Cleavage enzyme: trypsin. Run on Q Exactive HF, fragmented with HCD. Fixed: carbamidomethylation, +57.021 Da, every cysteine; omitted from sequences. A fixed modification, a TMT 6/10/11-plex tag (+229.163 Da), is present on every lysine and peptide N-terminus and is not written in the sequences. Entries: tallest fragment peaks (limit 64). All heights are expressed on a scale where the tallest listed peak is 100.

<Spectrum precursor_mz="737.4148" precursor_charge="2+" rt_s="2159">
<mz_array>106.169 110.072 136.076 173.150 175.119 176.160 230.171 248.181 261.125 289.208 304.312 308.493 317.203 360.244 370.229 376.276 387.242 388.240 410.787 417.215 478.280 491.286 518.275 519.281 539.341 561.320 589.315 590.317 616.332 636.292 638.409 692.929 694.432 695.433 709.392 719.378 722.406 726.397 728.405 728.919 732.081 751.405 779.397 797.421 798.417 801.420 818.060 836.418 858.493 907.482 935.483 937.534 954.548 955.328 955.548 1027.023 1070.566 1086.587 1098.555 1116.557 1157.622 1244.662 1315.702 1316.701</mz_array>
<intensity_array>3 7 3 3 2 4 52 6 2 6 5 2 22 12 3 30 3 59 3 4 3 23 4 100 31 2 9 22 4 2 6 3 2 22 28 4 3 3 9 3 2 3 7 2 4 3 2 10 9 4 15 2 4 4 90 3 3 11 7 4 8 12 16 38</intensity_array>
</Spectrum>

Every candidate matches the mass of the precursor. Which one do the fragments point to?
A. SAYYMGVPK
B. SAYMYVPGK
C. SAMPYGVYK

(C)
Matched b and y ions per candidate: 6 for A, 6 for B and 17 for C.

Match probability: 99%
Fragment ions:
Y immonium: 136.076
cleaved tag: 230.171
int PY: 261.125
a1: 289.208
b1: 317.203
a2: 360.244
b2-H2O: 370.229
y1: 376.276
b2: 388.240
int PYGV: 417.215
y6^2: 478.280
a3: 491.286
b3: 519.281
y2: 539.341
b4: 616.332
y3: 638.409
y4: 695.433
precursor-H2O^2: 728.405
a5: 751.405
b5: 779.397
b6: 836.418
y5: 858.493
b7: 935.483
y6: 955.548
y7: 1086.587
b8: 1098.555
y8: 1157.622